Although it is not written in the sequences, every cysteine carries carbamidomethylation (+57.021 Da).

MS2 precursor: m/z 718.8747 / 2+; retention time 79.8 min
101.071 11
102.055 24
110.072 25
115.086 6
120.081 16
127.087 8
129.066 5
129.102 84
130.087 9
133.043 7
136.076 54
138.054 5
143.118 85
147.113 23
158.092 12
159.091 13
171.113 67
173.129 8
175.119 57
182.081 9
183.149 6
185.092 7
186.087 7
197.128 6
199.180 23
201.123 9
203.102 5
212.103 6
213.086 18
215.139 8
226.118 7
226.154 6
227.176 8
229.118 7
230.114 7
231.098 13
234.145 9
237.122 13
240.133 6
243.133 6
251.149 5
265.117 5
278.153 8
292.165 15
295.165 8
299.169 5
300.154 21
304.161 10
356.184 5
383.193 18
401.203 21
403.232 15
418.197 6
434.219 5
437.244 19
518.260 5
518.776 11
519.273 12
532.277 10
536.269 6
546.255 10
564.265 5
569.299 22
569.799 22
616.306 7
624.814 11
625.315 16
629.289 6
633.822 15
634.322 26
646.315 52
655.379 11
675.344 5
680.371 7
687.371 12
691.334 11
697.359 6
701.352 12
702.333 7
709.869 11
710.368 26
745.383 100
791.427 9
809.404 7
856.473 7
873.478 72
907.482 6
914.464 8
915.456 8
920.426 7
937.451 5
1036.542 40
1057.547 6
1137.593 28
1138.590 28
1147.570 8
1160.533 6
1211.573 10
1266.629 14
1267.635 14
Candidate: GLETYKVNEVER
P(correct): 0.99
Modified residues: none
Elemental formula: C62H101N17O22
Share of listed intensity explained: 66%
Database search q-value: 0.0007
Protein match: Amine oxidase [flavin-containing] B (Maob, Q8BW75)
Protein positions: 76-87
Species: Mus musculus
Specificity: one end was not made by the enzyme
Identified fragments:
102.06 imm(E)
136.08 imm(Y)
143.12 a2
158.09 y1-NH3
171.11 b2
175.12 y1
201.12 int EV-CO
203.10 int ET-CO
213.09 int ET-H2O
215.14 int LE-CO
229.12 int EV
231.10 int ET
237.12 int TY-CO
243.13 int LE
265.12 int TY
292.17 int YK
300.15 b3
304.16 y2
383.19 b4-H2O
401.20 b4
403.23 y3
437.24 y7++
518.78 y8++
519.27 y8++ M+1
532.28 y4
536.27 a5
546.26 b5-H2O
564.27 b5
569.30 y9++
569.80 y9++ M+1
624.81 y10-H2O++
625.32 y10-NH3++
629.29 y5-NH3
633.82 y10++
646.32 y5
675.34 b6-NH3
709.87 precursor-H2O++
710.37 precursor-NH3++
745.38 y6
791.43 b7
873.48 y7
1036.54 y8
1137.59 y9
1138.59 y9 M+1
1266.63 y10
1267.64 y10 M+1

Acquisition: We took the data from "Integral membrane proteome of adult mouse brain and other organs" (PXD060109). Sample species: Mus musculus. Digestion enzyme: trypsin.